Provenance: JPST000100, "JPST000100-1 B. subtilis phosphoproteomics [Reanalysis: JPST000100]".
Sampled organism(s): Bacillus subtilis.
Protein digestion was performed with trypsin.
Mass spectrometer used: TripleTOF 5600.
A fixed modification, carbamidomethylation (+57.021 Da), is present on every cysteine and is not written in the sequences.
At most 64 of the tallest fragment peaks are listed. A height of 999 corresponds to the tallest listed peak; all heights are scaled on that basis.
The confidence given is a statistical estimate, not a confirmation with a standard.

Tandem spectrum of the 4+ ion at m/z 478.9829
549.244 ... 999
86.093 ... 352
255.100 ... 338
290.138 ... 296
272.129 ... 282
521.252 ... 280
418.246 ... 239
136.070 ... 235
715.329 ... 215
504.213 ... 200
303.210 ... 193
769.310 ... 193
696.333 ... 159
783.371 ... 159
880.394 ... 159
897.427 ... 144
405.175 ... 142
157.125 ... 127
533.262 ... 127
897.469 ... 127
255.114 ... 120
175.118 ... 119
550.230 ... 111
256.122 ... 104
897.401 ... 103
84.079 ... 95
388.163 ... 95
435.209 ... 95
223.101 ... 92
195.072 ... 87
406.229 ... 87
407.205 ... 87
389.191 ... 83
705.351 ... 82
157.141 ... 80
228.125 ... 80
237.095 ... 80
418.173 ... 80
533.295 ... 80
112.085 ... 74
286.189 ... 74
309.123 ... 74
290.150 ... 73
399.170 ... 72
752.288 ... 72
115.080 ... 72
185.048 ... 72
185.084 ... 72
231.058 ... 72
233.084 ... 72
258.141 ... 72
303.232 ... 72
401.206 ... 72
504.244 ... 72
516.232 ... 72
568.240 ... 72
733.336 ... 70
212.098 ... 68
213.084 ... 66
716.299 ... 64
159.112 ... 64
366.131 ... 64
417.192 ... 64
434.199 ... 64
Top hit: DRYNPSVAINSYDDRK
P(correct): 99%
Other candidates: -
Modified residues: none
Explained intensity: 39%
Bond coverage: 8 of 15
Observed mass: 1911.902 Da
Order not shown by the fragments: D1-N4, P5-S6, V7-I9, R15-K16
Assigned peaks: 549.24 b4 | 521.25 a4 | 418.25 y3 | 715.33 b6-H2O | 303.21 y2 | 696.33 y5 | 783.37 y6 | 880.39 y7-NH3 | 533.26 y4 | 550.23 YDDR internal | 897.40 y7 | 407.21 a3 | 418.17 b3-NH3 | 286.19 y2-NH3 | 516.23 y4-NH3 | 733.34 b6 | 716.30 b6-NH3 | 366.13 SYD internal | 417.19 b3-H2O